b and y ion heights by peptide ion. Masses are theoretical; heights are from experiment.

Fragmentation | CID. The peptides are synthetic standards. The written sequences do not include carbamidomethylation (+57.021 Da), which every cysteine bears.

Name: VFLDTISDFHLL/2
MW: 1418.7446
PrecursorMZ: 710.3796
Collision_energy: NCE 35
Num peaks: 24
245.186 47 y2
247.144 126 b2
360.228 60 b3
382.245 86 y3
473.256 11 y8++
475.255 34 b4
529.313 215 y4
576.303 75 b5
587.311 146 y10++
588.290 259 b10++
644.340 999 y5
644.832 999 b11++
660.845 154 y11++
689.387 220 b6
731.372 454 y6
776.419 12 b7
844.456 79 y7
891.446 44 b8
945.504 117 y8
1038.514 28 b9
1060.531 321 y9
1173.615 289 y10
1175.573 94 b10
1288.657 7 b11

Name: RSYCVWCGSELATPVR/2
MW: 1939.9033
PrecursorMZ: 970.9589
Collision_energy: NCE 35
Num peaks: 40
274.187 2 y2
371.240 144 y3
407.204 33 b3
436.745 5 y8++
465.256 9 y9++
472.288 94 y4
535.221 8 b8++
543.325 68 y5
545.271 18 y10++
567.234 100 b4
638.311 204 y11++
643.258 42 b10++
656.409 905 y6
666.303 152 b5
687.845 4 y12++
699.800 24 b11++
735.319 34 b12++
785.452 87 y7
785.842 87 b13++
834.369 21 b14++
849.392 47 y14++
852.382 346 b6
872.484 91 y8
883.903 72 b15++
892.908 24 y15++
929.505 399 y9
1012.413 165 b7
1069.434 90 b8
1089.536 301 y10
1156.466 137 b9
1275.615 427 y11
1285.509 999 b10
1374.683 180 y12
1398.593 231 b11
1469.630 391 b12
1534.714 86 y13
1570.678 518 b13
1697.777 186 y14
1766.799 327 b15
1784.809 256 y15

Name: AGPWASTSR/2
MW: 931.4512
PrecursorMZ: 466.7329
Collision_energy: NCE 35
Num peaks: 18
175.119 8 y1
226.119 6 b3
261.138 7 y5++
262.151 18 y2
354.177 2 y6++
363.199 48 y3
402.704 999 y7++
412.198 51 b4
431.214 55 y8++
450.231 206 y4
483.235 146 b5
521.268 131 y5
570.267 23 b6
671.315 11 b7
707.347 41 y6
758.347 6 b8
804.400 15 y7
861.421 2 y8

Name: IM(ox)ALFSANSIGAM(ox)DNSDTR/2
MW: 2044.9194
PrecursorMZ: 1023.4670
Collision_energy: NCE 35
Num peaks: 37
332.164 25 b3
391.194 11 y3
445.248 35 b4
478.226 29 y4
548.240 14 y10++
592.269 124 y5
592.316 124 b5
679.348 15 b6
684.296 4 y13++
707.295 103 y6
750.385 48 b7
801.347 11 y15++
854.331 147 y7
857.889 12 y16++
864.428 88 b8
893.407 80 y17++
925.368 167 y8
951.460 62 b9
966.925 37 y18++
982.389 999 y9
1064.544 151 b10
1095.474 174 y10
1121.566 30 b11
1182.505 182 y11
1192.603 27 b12
1296.548 190 y12
1339.638 43 b13
1367.586 122 y13
1454.618 370 y14
1454.665 370 b14
1568.708 24 b15
1601.686 183 y15
1655.740 14 b16
1714.770 29 y16
1770.767 52 b17
1785.807 57 y17
1871.815 24 b18

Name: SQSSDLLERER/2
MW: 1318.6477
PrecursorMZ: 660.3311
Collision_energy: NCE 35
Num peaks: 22
216.098 124 b2
303.130 43 b3
304.162 74 y2
390.162 15 b4
408.240 999 y6++
460.263 276 y3
465.754 88 y7++
505.189 85 b5
509.270 49 y8++
552.786 184 y9++
573.275 102 b10++
589.305 71 y4
618.273 94 b6
702.389 101 y5
731.357 41 b7
815.473 313 y6
860.400 55 b8
930.500 33 y7
1016.501 81 b9
1017.532 33 y8
1104.564 36 y9
1145.543 336 b10

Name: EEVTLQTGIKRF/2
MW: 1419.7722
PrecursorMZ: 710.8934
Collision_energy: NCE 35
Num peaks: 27
259.092 171 b2
322.187 219 y2
358.161 106 b3
361.221 11 y6++
425.251 84 y7++
450.282 293 y3
459.209 76 b4
481.793 161 y8++
532.317 482 y9++
550.303 26 b10++
563.366 175 y4
572.293 53 b5
581.851 961 y10++
620.388 656 y5
628.354 695 b11++
646.372 326 y11++
700.351 29 b6
721.436 757 y6
801.399 29 b7
849.494 999 y7
858.420 13 b8
962.578 431 y8
971.504 44 b9
1063.626 481 y9
1099.599 19 b10
1162.694 104 y10
1255.700 8 b11

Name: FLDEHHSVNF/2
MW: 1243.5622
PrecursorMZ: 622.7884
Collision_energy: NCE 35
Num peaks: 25
166.086 1 y1
261.160 48 b2
280.129 101 y2
302.148 12 y5++
321.648 4 b5++
376.187 41 b3
379.198 15 y3
390.177 9 b6++
435.199 7 y7++
466.230 38 y4
483.227 125 b8++
492.712 83 y8++
505.229 29 b4
540.249 999 b9++
549.254 367 y9++
603.289 52 y5
642.288 26 b5
740.347 58 y6
779.347 70 b6
866.379 56 b7
869.390 38 y7
965.448 294 b8
984.417 154 y8
1079.490 22 b9
1097.501 9 y9